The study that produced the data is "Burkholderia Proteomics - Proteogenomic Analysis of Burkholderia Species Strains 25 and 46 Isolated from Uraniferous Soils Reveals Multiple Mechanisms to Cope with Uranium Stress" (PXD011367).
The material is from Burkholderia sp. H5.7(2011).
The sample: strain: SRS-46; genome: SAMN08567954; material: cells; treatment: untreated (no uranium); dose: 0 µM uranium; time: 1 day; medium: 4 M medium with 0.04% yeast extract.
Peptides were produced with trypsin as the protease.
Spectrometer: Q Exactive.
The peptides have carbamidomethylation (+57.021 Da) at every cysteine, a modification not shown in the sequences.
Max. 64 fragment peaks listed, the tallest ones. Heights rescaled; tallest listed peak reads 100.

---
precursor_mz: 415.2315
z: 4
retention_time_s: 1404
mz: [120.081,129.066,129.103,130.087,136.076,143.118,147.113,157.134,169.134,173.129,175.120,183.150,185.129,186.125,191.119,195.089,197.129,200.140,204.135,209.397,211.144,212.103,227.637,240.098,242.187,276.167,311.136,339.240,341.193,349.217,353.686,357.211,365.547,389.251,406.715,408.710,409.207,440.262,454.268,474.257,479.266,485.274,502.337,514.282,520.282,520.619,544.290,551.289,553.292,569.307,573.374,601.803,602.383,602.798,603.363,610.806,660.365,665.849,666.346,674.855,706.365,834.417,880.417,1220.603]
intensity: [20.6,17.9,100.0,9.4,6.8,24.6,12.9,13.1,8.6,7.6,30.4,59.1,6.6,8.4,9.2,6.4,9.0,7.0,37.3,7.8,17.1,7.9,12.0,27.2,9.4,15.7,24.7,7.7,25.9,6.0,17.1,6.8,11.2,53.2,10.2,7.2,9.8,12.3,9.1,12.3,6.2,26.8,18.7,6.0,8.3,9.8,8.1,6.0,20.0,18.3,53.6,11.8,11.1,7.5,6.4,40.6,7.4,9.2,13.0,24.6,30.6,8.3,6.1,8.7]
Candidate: VPLKN(+0.98)GTLQHEVHGK (0.99)
Modified residues: deamidation on N5
Elemental formula: C73H120N22O22
Theoretical neutral mass: 1656.8948 Da
Precursor mass error: +1.3 ppm
Explained intensity: 49%
Backbone bonds with an ion: 13 of 14
Measured neutral mass: 1656.897 Da
Order not shown by the fragments: G6-T7
Matched peaks: 129.103 [y1-H2O]; 610.806 [y11++]; 204.135 [y2]; 706.365 [y6]; 341.193 [y3]; 674.855 [y12++]; 553.292 [y10++]; 569.307 [y5]; 211.144 [b4-NH3++]; 353.686 [y6++]; 666.346 [y12-NH3++]; 147.113 [y1]; 440.262 [y4]; 474.257 [y8++]; 601.803 [y11-H2O++]; 409.207 [y7-NH3++]; 520.619 [y14+++ M+1]; 130.087 [y1-NH3]; 665.849 [y12-H2O++]; 454.268 [internal-PLKN(+0.98)]; 197.129 [b2]; 1220.603 [y11]; 169.134 [a2]; 186.125 [y2-H2O]; 834.417 [y7]; 520.282 [y14+++]; 544.290 [y10-H2O++]; 339.240 [internal-PLK]; 408.710 [y7-H2O++]; 357.211 [internal-LKN(+0.98)]; 551.289 [y5-H2O]